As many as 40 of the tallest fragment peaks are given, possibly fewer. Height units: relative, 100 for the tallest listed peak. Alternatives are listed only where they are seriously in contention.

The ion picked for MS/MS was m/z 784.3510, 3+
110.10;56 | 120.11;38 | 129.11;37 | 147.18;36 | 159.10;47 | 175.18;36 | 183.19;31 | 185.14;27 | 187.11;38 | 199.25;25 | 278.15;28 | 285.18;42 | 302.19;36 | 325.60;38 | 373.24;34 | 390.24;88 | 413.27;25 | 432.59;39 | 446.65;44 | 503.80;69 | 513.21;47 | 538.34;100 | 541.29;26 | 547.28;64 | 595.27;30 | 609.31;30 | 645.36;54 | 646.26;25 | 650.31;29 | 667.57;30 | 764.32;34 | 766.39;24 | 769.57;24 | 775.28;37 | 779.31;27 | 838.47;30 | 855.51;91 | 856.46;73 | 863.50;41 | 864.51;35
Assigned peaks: 147.18 is y1 +K | 278.15 is y2 +M | 609.31 is y5 +SED | 285.18 is b2 +HF | 513.21 is b4 +ID | 650.31 is b5 +H | 325.60 is b5^2 | 779.31 is b6 +E | 390.24 is b6^2 | 503.80 is b8^2 +IN | 547.28 is b9^2 +S | 129.11 is y1-18 | 595.27 is b10-17^2 or b10-18^2 | 110.10 is immonium H | 120.11 is immonium F
Peptide candidates:
1. HFIDHEINSIQNFM(ox)SEDMK (prob. 99%)
Modifications: oxidation on M14
Elemental formula: C101H151N27O34S2
Explained intensity: 40%
Backbone bonds with an ion: 9 of 18
Measured neutral mass: 2350.031 Da

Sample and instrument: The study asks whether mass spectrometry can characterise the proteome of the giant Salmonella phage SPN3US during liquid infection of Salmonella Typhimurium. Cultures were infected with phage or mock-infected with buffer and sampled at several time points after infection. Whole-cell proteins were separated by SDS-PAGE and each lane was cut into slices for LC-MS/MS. Sample details: organism: Salmonella enterica serovar Typhimurium; material: cells; medium: M9CA medium with glucose. Digestion protease: trypsin. The measurements were made on Orbitrap Fusion Lumos. The fragment scans are low resolution (about ±0.5 m/z).